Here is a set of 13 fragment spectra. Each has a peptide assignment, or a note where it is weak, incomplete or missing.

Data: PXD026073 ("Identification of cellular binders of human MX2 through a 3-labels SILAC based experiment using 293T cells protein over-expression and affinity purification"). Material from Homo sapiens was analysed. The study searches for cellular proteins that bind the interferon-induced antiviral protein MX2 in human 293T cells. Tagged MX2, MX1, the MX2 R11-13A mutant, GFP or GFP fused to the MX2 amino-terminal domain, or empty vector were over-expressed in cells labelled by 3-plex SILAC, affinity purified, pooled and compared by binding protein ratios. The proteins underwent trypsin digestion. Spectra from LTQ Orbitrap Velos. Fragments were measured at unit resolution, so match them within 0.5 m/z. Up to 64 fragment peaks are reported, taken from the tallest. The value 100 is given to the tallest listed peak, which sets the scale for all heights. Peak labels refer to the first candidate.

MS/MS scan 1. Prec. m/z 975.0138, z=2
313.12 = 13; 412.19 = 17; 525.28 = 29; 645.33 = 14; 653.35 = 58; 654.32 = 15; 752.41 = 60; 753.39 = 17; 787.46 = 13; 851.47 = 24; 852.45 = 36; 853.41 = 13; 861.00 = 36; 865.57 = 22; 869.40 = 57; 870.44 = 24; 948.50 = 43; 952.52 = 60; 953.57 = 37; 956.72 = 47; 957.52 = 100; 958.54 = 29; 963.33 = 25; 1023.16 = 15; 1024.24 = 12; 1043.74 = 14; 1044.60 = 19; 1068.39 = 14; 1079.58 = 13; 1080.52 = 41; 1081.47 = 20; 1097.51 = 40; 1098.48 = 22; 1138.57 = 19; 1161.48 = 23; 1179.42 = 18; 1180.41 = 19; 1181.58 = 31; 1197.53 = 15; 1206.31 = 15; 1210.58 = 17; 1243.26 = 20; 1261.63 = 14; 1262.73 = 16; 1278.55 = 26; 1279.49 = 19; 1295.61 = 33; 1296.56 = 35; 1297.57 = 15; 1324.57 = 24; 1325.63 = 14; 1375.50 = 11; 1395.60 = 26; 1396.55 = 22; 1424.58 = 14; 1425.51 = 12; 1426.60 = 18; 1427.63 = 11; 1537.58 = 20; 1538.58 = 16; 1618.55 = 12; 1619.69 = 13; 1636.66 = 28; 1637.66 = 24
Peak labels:
y6+ 645.33
y8+ 869.40
y10+ 1097.51
y11+ 1210.58
y12+ 1324.57
y13+ 1395.60
b3+ 313.12
b8+ 852.45
b10+ 1080.52
b13+ 1375.50
y8-H2O+ 851.47
b9-NH3+ 948.50
b8+ isotope 853.41
y8+ isotope 870.44
b10+ isotope 1081.47
y10+ isotope 1098.48
y12+ isotope 1325.63
y13+ isotope 1396.55
Top candidate: PSQQIANILDSHAATLNR [very likely]

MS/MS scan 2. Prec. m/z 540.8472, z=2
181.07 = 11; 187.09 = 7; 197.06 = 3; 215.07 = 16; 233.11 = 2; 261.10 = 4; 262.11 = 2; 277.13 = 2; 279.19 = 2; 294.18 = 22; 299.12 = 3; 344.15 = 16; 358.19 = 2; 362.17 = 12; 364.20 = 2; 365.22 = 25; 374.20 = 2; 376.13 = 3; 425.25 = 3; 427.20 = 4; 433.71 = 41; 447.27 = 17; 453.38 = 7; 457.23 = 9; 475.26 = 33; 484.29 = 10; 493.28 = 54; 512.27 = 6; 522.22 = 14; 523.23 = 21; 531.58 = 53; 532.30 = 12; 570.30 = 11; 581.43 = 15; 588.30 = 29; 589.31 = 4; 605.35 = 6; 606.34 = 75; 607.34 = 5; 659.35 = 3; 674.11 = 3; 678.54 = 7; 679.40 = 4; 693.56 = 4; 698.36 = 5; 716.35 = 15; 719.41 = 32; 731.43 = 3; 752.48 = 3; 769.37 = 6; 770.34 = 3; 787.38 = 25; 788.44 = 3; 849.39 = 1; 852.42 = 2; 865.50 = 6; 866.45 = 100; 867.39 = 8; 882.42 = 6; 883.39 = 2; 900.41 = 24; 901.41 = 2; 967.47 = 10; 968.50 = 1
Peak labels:
y1+ 181.07
y2+ 294.18
y3+ 365.22
y4+ 493.28
y5+ 606.34
y6+ 719.41
y7+ 866.45
y7++ 433.71
y8+ 967.47
y8++ 484.29
b2+ 215.07
b3+ 362.17
b4+ 475.26
b5+ 588.30
b6+ 716.35
b7+ 787.38
b8+ 900.41
y2-NH3+ 277.13
b2-H2O+ 197.06
b3-H2O+ 344.15
b4-H2O+ 457.23
b5-H2O+ 570.30
b6-H2O+ 698.36
b7-H2O+ 769.37
b8-H2O+ 882.42
a2+ 187.09
a4+ 447.27
parent-H2O++ 531.58
y5+ isotope 607.34
b7+ isotope 788.44
y7+ isotope 867.39
b8+ isotope 901.41
y8+ isotope 968.50
Top candidate: ITFLLQAIR(+6) [near certain]

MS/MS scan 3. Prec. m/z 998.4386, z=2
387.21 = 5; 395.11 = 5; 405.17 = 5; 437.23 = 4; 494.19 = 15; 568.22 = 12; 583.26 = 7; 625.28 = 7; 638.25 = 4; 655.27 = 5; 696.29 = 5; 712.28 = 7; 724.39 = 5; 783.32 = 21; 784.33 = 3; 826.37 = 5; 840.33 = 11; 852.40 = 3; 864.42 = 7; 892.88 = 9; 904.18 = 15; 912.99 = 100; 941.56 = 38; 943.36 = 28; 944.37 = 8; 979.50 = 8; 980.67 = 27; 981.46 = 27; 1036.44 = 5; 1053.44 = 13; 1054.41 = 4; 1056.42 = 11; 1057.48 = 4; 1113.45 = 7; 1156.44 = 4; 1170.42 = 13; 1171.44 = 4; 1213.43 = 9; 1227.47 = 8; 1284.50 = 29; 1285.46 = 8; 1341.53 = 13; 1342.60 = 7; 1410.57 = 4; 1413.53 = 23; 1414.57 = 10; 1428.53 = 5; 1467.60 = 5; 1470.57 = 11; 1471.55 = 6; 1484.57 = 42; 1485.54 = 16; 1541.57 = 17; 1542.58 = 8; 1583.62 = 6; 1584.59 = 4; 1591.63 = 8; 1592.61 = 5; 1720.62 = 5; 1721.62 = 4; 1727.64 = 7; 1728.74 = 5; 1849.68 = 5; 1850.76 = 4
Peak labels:
y3+ 405.17
y4+ 568.22
y5+ 696.29
y6+ 783.32
y7+ 943.36
y8+ 1056.42
y9+ 1170.42
y10+ 1284.50
y11+ 1413.53
y12+ 1484.57
y13+ 1583.62
y15+ 1727.64
y15++ 864.42
y16++ 912.99
b6+ 583.26
b7+ 712.28
b8+ 826.37
b10+ 1053.44
b11+ 1213.43
b13+ 1428.53
b14+ 1591.63
b15+ 1720.62
b16+ 1849.68
y3-H2O+ 387.21
y12-NH3+ 1467.60
b4-H2O+ 395.11
b5-H2O+ 494.19
b10-NH3+ 1036.44
b13-H2O+ 1410.57
y6+ isotope 784.33
y7+ isotope 944.37
b10+ isotope 1054.41
y8+ isotope 1057.48
y9+ isotope 1171.44
y10+ isotope 1285.46
y11+ isotope 1414.57
y12+ isotope 1485.54
y13+ isotope 1584.59
b14+ isotope 1592.61
b15+ isotope 1721.62
y15+ isotope 1728.74
b16+ isotope 1850.76
Top candidate: (cam)-NPGSVAENNLC(cam)SQYEEK [likely]

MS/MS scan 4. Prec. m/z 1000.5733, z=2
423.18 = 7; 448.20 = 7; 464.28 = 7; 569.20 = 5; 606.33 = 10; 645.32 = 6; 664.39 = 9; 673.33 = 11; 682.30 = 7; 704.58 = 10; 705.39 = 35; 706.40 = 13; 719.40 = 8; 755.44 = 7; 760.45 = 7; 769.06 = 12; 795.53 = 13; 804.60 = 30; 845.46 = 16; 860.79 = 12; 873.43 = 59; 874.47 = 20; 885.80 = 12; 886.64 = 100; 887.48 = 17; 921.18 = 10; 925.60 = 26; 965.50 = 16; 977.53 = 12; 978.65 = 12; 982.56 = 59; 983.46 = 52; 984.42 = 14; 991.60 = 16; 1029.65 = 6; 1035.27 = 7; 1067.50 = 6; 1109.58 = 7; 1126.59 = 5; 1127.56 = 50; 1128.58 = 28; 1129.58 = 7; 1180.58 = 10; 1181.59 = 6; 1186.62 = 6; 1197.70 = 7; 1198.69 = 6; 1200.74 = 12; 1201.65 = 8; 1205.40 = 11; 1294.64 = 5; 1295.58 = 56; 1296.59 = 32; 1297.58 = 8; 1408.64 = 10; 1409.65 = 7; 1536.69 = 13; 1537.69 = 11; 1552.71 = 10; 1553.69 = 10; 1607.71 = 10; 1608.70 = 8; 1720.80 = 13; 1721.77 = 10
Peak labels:
y4+ 464.28
y6+ 705.39
y10+ 1127.56
y12++ 664.39
y15+ 1552.71
y17++ 886.64
b4+ 448.20
b7+ 673.33
b8+ 760.45
b9+ 873.43
b11+ 1067.50
b12+ 1180.58
b13+ 1295.58
b14+ 1408.64
b15+ 1536.69
b15++ 769.06
b16+ 1607.71
b16++ 804.60
b17+ 1720.80
b18++ 925.60
y10-H2O+ 1109.58
y14-H2O++ 719.40
a7+ 645.32
parent-H2O++ 991.60
y6+ isotope 706.40
b9+ isotope 874.47
y10+ isotope 1128.58
b12+ isotope 1181.59
b13+ isotope 1296.59
b14+ isotope 1409.65
b15+ isotope 1537.69
y15+ isotope 1553.69
b16+ isotope 1608.70
b17+ isotope 1721.77
Top candidate: VEGR(+6)PGASLPPLDLQALEK(+4) [near certain]

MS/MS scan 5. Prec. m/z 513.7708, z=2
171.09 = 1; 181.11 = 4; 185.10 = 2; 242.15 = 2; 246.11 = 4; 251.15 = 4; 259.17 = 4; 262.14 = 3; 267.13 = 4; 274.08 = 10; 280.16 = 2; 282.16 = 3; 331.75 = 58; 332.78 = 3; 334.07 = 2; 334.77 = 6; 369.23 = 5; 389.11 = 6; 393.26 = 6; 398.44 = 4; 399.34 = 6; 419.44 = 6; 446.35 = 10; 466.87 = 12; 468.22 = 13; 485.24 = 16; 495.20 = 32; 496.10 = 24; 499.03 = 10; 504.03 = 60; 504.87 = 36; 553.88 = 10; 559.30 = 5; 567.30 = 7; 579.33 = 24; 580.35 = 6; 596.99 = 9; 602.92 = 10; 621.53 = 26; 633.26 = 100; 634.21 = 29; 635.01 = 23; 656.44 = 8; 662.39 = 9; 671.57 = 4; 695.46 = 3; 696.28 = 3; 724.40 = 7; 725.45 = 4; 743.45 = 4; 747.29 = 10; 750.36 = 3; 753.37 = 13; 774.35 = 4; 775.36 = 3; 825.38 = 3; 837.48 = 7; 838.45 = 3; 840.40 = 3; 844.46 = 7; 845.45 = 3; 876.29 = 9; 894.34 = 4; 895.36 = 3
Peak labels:
y1+ 181.11
y2+ 282.16
y3+ 369.23
y4+ 468.22
y5+ 567.30
y7+ 753.37
b2+ 274.08
b3+ 389.11
b5+ 559.30
a2+ 246.11
Top candidate: C(cam)LDAVVSTR(+6) [very likely]

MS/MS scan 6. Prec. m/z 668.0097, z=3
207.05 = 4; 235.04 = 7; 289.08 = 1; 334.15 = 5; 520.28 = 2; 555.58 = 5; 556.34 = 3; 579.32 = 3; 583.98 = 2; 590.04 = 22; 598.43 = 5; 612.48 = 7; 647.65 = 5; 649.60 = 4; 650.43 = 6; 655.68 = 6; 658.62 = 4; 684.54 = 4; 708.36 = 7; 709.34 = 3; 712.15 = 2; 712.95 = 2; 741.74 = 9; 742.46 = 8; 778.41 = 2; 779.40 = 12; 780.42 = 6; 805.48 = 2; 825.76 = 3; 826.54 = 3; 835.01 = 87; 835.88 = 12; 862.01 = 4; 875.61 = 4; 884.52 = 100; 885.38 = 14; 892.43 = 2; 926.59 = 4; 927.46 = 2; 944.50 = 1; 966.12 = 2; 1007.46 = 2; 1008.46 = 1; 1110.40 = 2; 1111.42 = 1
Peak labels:
y4+ 579.32
y5+ 708.36
y6+ 779.40
y7+ 892.43
y8+ 1007.46
y11++ 684.54
y12++ 741.74
y13++ 835.01
y14++ 884.52
y14+++ 590.04
b2+ 235.04
b3+ 334.15
b4+ 520.28
b9+ 1110.40
b10++ 612.48
b13++ 805.48
b14++ 862.01
b15++ 926.59
a2+ 207.05
y5+ isotope 709.34
y6+ isotope 780.42
y8+ isotope 1008.46
b9+ isotope 1111.42
Top candidate: AYVWDNNK(+4)DLAEWLEK(+4) [near certain]

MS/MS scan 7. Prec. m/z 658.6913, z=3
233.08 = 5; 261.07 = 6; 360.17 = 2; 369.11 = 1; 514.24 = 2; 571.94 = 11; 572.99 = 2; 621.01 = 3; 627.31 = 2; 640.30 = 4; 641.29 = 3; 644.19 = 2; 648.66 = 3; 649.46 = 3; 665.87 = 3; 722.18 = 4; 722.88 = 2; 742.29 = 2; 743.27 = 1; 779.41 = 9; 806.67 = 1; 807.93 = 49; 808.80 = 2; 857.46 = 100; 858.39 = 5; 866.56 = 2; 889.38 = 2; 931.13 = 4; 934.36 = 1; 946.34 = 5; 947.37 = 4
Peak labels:
y11++ 665.87
y12++ 722.18
y13++ 779.41
y14++ 807.93
y15++ 857.46
y16++ 931.13
b2+ 261.07
b3+ 360.17
b6+ 644.19
a2+ 233.08
Top candidate: LFVGNLPADITEDEFK(+4)R(+6) [very likely]

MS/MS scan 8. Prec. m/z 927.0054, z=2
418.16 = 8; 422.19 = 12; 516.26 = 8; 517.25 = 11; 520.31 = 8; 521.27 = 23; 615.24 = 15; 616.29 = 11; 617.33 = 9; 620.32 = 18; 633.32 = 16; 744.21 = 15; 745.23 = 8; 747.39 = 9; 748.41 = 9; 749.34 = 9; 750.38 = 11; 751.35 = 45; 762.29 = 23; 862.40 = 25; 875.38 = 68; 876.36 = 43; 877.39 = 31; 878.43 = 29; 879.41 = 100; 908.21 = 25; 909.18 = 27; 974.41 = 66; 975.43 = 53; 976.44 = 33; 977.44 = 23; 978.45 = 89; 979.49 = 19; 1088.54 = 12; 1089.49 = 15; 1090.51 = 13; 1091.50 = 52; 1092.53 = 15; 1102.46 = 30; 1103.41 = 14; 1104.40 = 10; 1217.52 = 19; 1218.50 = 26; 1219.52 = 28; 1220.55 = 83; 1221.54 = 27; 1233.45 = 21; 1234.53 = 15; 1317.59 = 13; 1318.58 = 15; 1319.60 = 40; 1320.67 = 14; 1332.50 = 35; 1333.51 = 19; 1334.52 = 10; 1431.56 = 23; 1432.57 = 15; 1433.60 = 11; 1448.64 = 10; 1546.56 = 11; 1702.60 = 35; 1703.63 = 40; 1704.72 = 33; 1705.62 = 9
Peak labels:
y4+ 422.19
y5+ 521.27
y6+ 620.32
y7+ 751.35
y8+ 879.41
y9+ 978.45
y10+ 1091.50
y11+ 1220.55
y12+ 1319.60
y13+ 1448.64
b6+ 633.32
b7+ 762.29
b8+ 875.38
b9+ 974.41
b10+ 1102.46
b11+ 1233.45
b12+ 1332.50
b13+ 1431.56
b14+ 1546.56
y8-NH3+ 862.40
b5-H2O+ 516.26
b6-H2O+ 615.24
b7-H2O+ 744.21
b7-H2O+ isotope 745.23
b8+ isotope 876.36
y9+ isotope 979.49
y10+ isotope 1092.53
b10+ isotope 1103.41
y11+ isotope 1221.54
b11+ isotope 1234.53
y12+ isotope 1320.67
b12+ isotope 1333.51
b13+ isotope 1432.57
Top candidate: LGFSEVELVQMVVDGVK(+4) [near certain]

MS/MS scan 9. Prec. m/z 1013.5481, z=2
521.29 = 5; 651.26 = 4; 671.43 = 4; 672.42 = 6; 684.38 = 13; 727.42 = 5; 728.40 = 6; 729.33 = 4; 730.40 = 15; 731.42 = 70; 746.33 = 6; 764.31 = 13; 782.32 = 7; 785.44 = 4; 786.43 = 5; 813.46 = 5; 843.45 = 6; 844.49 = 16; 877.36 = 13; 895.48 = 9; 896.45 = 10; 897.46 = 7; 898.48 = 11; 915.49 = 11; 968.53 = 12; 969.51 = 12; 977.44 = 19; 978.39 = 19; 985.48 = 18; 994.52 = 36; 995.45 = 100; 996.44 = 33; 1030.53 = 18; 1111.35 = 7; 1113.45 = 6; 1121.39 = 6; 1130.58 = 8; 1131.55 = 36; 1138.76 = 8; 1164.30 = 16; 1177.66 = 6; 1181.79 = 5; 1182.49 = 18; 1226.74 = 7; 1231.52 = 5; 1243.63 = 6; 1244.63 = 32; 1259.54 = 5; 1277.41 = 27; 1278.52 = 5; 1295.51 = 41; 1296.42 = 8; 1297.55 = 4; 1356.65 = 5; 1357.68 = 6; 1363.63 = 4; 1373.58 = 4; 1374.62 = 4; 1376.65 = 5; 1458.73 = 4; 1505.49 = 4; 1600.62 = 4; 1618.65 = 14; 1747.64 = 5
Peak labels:
y4+ 521.29
y6+ 731.42
y7+ 844.49
y8+ 915.49
y9+ 1030.53
y10+ 1131.55
y11+ 1244.63
y12+ 1357.68
y13+ 1458.73
y13++ 730.40
y15++ 896.45
b6+ 782.32
b7+ 895.48
b9+ 1111.35
b10+ 1182.49
b11+ 1295.51
b14+ 1618.65
y8-NH3+ 898.48
y11-H2O+ 1226.74
b5-H2O+ 651.26
b6-H2O+ 764.31
b7-H2O+ 877.36
b11-H2O+ 1277.41
b12-H2O+ 1374.62
b11-H2O+ isotope 1278.52
b11+ isotope 1296.42
Top candidate: SFWM(ox)TLLTDALPLLEQK(+4) [very likely]; SFW(ox)MTLLTDALPLLEQK(+4) [long shot]
Positional isomers that this scan does not fully resolve.

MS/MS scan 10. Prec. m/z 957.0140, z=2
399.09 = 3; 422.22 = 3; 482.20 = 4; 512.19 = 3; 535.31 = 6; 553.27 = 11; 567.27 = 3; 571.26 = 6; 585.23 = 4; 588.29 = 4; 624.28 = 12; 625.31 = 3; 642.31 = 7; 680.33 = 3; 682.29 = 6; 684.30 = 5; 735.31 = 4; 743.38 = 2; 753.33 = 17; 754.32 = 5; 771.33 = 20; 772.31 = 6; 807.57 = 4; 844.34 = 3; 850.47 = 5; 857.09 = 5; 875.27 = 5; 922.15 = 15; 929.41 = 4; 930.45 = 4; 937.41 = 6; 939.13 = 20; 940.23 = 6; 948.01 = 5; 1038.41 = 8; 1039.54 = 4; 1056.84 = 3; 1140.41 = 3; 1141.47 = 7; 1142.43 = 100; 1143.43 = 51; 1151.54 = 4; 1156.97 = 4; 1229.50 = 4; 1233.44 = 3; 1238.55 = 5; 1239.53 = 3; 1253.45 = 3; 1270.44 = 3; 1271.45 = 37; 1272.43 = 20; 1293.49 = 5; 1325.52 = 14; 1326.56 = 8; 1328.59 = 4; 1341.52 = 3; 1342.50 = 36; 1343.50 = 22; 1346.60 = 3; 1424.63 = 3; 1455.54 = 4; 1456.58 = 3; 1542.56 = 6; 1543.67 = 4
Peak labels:
y5+ 585.23
y6+ 684.30
y8+ 930.45
y10+ 1142.43
y11+ 1271.45
y12+ 1342.50
y13+ 1455.54
y14+ 1542.56
b6+ 571.26
b7+ 642.31
b8+ 771.33
b12+ 1229.50
b13+ 1328.59
y5-H2O+ 567.27
y11-H2O+ 1253.45
y12-NH3+ 1325.52
b6-H2O+ 553.27
b7-H2O+ 624.28
b8-H2O+ 753.33
b9-H2O+ 850.47
a8+ 743.38
parent-H2O++ 948.01
b7-H2O+ isotope 625.31
b8-H2O+ isotope 754.32
b8+ isotope 772.31
y10+ isotope 1143.43
y11+ isotope 1272.43
y12-NH3+ isotope 1326.56
y12+ isotope 1343.50
y13+ isotope 1456.58
y14+ isotope 1543.67
Top candidate: SLVASLAEPDFVVTDFAK(+4) [near certain]

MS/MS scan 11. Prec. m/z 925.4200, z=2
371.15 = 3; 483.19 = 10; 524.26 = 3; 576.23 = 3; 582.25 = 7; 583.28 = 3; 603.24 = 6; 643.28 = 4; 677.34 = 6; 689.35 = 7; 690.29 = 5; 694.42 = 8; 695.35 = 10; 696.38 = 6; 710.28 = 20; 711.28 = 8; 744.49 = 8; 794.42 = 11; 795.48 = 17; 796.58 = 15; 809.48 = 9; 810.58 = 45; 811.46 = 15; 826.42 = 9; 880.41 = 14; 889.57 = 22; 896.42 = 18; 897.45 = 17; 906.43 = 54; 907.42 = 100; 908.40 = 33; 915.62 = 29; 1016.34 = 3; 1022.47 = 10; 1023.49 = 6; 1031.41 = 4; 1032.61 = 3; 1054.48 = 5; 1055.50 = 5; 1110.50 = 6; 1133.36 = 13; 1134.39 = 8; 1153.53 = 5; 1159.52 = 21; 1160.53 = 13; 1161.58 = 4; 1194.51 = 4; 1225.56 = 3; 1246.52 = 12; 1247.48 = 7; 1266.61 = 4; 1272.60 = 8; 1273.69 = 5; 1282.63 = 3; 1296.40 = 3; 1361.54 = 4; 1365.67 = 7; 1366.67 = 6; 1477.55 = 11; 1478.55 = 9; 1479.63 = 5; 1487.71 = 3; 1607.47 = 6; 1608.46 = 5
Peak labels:
y8+ 1133.36
y9+ 1246.52
y10+ 1361.54
y12+ 1607.47
b5+ 603.24
b8+ 1031.41
b9+ 1159.52
y12-H2O++ 795.48
b8+ isotope 1032.61
y8+ isotope 1134.39
b9+ isotope 1160.53
y9+ isotope 1247.48
y12+ isotope 1608.46
Top candidate: IKDMDLWEQQEEER as its M+1 isotope [long shot]; IKDMDLWEQ(deam)QEEER [long shot]
Either deamidation, or the instrument picked a heavier isotope.

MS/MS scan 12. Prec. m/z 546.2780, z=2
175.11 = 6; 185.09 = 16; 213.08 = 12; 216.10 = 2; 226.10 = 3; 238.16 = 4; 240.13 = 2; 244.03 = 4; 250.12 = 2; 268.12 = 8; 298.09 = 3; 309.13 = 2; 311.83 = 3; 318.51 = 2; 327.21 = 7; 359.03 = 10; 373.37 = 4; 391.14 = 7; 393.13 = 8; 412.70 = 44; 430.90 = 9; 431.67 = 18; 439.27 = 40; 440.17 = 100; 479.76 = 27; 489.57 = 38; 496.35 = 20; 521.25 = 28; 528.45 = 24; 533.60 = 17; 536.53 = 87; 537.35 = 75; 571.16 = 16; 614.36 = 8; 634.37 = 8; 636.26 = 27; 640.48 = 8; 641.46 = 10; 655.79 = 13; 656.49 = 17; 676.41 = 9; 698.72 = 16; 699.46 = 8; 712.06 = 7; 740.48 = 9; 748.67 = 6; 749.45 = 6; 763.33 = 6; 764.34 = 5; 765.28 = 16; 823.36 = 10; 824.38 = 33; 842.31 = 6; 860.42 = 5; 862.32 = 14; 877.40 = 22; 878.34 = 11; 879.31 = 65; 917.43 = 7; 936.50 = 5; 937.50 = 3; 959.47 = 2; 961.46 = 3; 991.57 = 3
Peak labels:
y1+ 175.11
y2+ 393.13
y3+ 521.25
y4+ 636.26
y5+ 765.28
y6+ 879.31
y6++ 440.17
y7++ 489.57
b2+ 213.08
b3+ 327.21
b5+ 571.16
b7+ 917.43
y6-NH3+ 862.32
y7-NH3+ 961.46
b3-H2O+ 309.13
a2+ 185.09
Top candidate: LVNEDKW(diox)R [very likely]

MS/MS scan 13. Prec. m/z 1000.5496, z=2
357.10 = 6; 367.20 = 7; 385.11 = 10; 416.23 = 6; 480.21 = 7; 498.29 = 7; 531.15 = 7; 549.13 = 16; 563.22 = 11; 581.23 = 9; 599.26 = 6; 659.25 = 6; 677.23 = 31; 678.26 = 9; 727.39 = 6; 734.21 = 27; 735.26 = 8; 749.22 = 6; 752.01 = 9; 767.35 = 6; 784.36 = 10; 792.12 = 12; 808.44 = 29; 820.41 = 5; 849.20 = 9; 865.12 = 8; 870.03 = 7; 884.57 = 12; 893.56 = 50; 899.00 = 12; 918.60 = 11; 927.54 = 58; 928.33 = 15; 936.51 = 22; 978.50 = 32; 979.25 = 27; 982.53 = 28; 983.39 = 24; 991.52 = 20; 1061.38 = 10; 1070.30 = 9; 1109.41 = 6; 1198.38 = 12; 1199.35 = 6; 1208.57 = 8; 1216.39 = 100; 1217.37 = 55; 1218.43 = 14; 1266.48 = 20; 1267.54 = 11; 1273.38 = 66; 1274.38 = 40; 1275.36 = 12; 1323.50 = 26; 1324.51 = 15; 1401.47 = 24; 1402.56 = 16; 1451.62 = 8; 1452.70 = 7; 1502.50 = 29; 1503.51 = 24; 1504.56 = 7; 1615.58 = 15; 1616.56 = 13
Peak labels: no assignments
Top candidate: no peptide assigned